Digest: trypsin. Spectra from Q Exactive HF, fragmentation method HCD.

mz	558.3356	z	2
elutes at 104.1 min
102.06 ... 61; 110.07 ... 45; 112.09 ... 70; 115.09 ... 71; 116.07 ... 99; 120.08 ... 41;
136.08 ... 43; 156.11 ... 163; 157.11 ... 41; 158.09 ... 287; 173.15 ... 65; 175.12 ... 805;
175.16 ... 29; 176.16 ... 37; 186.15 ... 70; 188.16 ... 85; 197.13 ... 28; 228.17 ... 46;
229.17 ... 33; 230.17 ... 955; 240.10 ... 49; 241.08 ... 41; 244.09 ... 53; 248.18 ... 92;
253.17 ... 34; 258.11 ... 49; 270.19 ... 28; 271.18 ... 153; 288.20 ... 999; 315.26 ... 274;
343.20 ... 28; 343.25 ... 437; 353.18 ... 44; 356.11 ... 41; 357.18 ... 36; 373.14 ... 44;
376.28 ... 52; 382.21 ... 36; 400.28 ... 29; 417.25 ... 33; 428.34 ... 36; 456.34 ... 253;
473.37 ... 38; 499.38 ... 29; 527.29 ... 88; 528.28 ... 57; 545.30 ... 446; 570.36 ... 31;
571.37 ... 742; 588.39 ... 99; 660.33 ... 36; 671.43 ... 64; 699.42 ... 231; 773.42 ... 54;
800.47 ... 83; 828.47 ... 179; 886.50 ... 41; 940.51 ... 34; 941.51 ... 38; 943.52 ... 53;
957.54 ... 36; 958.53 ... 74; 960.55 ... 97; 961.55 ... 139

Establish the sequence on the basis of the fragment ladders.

The precursor ion at m/z 558.3356 carries charge 2+, so its neutral mass is 1114.657 Da.

In the y series, reading runs from the C-terminus and begins at water plus a proton (19.018):
y1 175.12: +156.10 = R
y2 288.20: +113.08 = L/I
y3 417.25: +129.05 = E
y4 545.30: +128.05 = Q
y5 660.33: +115.03 = D
y6 773.42: +113.09 = L/I
Whole peptide (MH+) minus the last y ion: 342.24 = L/I with the terminal +229.16

The b series is read from the N-terminus and starts from a proton (1.007):
b1 343.25: +342.24 = L/I with the terminal +229.16
b2 456.34: +113.09 = L/I
b3 571.37: +115.03 = D
b4 699.42: +128.05 = Q
b5 828.47: +129.05 = E
MH+ - H2O - last b ion: 269.18 = perhaps L/I + R (order unknown)

The peptide that matches is [+229.1629]-LLDQELR, with a calculated mass of 1114.655 Da. Note that the steps do not separate L from I.

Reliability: very strong
Assignments: 102.06 (imm. E), 112.09 (imm. R-NH3), 157.11 (y1-H2O), 158.09 (y1-NH3), 175.12 (y1), 230.17 (intact tag), 240.10 (internal QE-H2O), 244.09 (internal DQ), 258.11 (internal QE), 270.19 (y2-H2O), 271.18 (y2-NH3), 288.20 (y2), 315.26 (a1), 343.25 (b1), 357.18 (internal LDQ), 373.14 (internal DQE), 417.25 (y3), 428.34 (a2), 456.34 (b2), 527.29 (y4-H2O), 528.28 (y4-NH3), 545.30 (y4), 571.37 (b3), 660.33 (y5), 671.43 (a4), 699.42 (b4), 773.42 (y6), 800.47 (a5), 828.47 (b5)